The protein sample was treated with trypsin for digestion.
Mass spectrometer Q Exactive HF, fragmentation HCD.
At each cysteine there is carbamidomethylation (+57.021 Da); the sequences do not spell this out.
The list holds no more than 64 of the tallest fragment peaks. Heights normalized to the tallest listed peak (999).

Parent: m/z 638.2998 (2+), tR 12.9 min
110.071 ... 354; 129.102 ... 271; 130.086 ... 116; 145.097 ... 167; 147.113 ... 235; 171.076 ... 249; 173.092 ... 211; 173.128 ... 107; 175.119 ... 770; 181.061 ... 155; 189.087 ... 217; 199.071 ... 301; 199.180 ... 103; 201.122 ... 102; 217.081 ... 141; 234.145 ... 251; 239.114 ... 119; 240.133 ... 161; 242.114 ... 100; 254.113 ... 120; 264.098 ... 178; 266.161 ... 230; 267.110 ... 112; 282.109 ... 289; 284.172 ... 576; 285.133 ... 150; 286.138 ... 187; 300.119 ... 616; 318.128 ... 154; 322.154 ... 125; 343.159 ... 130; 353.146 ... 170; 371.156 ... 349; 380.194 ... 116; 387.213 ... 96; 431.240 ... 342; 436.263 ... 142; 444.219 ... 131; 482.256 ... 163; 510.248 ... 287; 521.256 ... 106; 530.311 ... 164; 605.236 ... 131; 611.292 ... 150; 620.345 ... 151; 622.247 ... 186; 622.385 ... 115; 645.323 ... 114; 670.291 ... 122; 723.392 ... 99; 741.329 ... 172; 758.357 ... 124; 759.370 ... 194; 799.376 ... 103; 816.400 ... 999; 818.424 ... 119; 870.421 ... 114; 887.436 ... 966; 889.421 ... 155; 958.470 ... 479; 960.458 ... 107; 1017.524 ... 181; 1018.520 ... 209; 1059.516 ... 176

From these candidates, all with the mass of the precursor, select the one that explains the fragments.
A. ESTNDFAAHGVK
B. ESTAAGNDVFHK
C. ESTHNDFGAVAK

Option B, ESTAAGNDVFHK. Matched b and y ions stand at 5 for A, 14 for B and 5 for C.

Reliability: 0.99
Interpreted peaks: 110.071 imm(H), 129.102 y1-H2O, 130.086 y1-NH3, 145.097 TA-CO internal, 147.113 y1, 173.092 TA internal, 189.087 a2, 199.071 b2-H2O, 217.081 b2, 266.161 y2-H2O, 284.172 y2, 285.133 FH internal, 300.119 b3-H2O, 318.128 b3, 371.156 b4-H2O, 380.194 y6++, 431.240 y3, 444.219 y8++, 521.256 y10-H2O++, 530.311 y4, 645.323 y5, 759.370 y6, 799.376 y7-NH3, 816.400 y7, 870.421 y8-NH3, 887.436 y8, 958.470 y9, 1059.516 y10